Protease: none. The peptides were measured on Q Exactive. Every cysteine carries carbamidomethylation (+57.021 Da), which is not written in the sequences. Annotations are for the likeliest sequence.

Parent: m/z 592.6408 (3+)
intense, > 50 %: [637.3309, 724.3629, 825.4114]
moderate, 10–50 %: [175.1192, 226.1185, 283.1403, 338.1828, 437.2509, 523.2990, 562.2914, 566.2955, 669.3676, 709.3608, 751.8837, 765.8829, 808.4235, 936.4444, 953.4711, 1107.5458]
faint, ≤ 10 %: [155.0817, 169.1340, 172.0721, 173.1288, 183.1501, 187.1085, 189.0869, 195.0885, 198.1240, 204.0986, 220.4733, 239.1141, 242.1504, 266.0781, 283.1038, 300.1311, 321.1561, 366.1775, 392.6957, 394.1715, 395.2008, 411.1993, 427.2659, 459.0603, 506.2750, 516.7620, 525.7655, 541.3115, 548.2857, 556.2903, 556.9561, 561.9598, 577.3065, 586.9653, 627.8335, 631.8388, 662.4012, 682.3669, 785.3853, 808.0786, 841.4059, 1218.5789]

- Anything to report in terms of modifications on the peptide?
  No, none to report.

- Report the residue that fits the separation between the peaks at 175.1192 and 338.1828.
  Observed difference: 163.0636. Matching residue: tyrosine (Y). Residue mass: 163.0633.

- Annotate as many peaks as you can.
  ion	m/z
internal GP	155.0817
b2	172.0721
y1	175.1192
internal TS	189.0869
internal PQ-CO	198.1240
internal PQ	226.1185
internal LQ	242.1504
b3-NH3	283.1038
internal QGP	283.1403
b3	300.1311
y2-NH3	321.1561
y2	338.1828
b4-NH3	411.1993
internal GQKL	427.2659
y3	437.2509
y9-H2O(2+)	516.7620
b5-H2O	523.2990
y9(2+)	525.7655
b5	541.3115
y4-H2O	548.2857
y4	566.2955
p-NH3(3+)	586.9653
y5	637.3309
b6	669.3676
b7-NH3	709.3608
y6	724.3629
y7	825.4114
y8-NH3	936.4444
y8	953.4711
y10	1107.5458
y11-NH3	1218.5789

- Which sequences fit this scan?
    NGQKLQGPQTSAEVYR (prob. 99%)

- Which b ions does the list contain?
  b2, b3, b5 and b6.